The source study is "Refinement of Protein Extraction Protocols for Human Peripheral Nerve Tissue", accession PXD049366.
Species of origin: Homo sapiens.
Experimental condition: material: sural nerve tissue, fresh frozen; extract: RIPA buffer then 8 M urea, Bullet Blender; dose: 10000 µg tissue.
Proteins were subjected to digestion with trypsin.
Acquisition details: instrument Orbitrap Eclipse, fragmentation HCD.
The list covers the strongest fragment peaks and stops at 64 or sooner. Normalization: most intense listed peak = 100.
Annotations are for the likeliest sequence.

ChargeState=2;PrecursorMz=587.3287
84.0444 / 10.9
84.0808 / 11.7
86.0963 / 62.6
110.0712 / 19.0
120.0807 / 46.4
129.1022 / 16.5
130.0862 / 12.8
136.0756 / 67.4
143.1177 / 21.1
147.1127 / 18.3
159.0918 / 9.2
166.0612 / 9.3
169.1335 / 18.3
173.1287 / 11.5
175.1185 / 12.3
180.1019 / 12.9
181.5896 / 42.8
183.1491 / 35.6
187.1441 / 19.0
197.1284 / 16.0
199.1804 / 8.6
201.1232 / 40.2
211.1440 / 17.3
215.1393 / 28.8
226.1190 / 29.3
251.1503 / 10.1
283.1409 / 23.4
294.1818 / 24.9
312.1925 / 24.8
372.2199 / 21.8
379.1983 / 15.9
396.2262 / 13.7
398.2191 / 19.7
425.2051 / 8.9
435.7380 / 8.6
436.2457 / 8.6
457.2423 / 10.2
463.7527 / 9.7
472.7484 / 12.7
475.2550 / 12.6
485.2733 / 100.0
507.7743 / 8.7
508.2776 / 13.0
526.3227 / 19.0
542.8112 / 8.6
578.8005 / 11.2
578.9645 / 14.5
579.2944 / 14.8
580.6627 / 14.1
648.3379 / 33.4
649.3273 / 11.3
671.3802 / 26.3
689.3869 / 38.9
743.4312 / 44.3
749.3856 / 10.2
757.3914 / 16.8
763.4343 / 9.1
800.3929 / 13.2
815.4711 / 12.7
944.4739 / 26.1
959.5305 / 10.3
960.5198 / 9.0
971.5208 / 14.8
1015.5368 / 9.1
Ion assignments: 485.2733 (y5) | 648.3379 (y6 +Y) | 749.3856 (y7 +T) | 959.5305 (y9 +PI) | 215.1393 (b2 +LT) | 312.1925 (b3 +P) | 526.3227 (b5 +IT) | 689.3869 (b6 +Y) | 971.5208 (b9 +PQG) | 197.1284 (b2-H2O) | 294.1818 (b3-H2O) | 671.3802 (b6-H2O) | 187.1441 (a2) | 283.1409 (int(PQG)) | 396.2262 (int(PQGL)) | 475.2550 (int(PITY)) | 84.0444 (immonium Q-NH3) | 86.0963 (immonium L/I) | 136.0756 (immonium Y)
Plausible peptides:
1. LTPITYPQGLA [0.99]
Modifications: none
Formula: C55H88N12O16
Calculated monoisotopic mass: 1172.6441 Da
Bond coverage: 6 of 10
Termini: one end was not made by the enzyme